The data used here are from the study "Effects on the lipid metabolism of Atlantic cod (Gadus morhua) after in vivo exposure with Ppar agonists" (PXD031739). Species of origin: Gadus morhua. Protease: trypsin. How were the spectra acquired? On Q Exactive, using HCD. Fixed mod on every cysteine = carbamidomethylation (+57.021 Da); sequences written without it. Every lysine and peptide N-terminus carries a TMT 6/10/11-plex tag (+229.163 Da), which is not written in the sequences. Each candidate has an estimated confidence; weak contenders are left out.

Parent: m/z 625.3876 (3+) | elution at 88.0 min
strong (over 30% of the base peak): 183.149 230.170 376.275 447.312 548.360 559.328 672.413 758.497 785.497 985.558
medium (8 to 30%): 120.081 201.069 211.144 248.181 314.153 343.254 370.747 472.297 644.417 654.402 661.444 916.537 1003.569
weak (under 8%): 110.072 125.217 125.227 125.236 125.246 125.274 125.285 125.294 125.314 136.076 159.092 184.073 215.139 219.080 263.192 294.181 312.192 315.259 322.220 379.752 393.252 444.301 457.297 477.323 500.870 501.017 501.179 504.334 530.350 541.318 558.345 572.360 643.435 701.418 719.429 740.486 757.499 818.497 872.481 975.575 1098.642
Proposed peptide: IESILMSLPLTAK (0.99)
Formula: C80[13C]8H154N16[15N]2O23S; Calculated monoisotopic mass: 1873.1364 Da; Error: +2.4 ppm
Fragment matches: 183.15: LP-CO internal, 201.07: MS-H2O internal, 211.14: LP internal, 215.14: LT internal, 219.08: MS internal, 230.17: cleaved tag, 294.18: PLT-H2O internal, 312.19: PLT internal, 315.26: a1, 322.22: y4-H2O++, 343.25: b1, 370.75: y5-H2O++, 376.28: y1, 379.75: y5++, 444.30: a2, 447.31: y2, 472.30: b2, 530.35: y3-H2O, 541.32: b3-H2O, 548.36: y3, 559.33: b3, 643.44: y4-H2O, 644.42: y4-NH3, 654.40: b4-H2O, 661.44: y4, 672.41: b4, 740.49: y5-H2O, 757.50: a5, 758.50: y5, 785.50: b5, 916.54: b6, 975.58: a7, 985.56: b7-H2O, 1003.57: b7, 1098.64: b8-H2O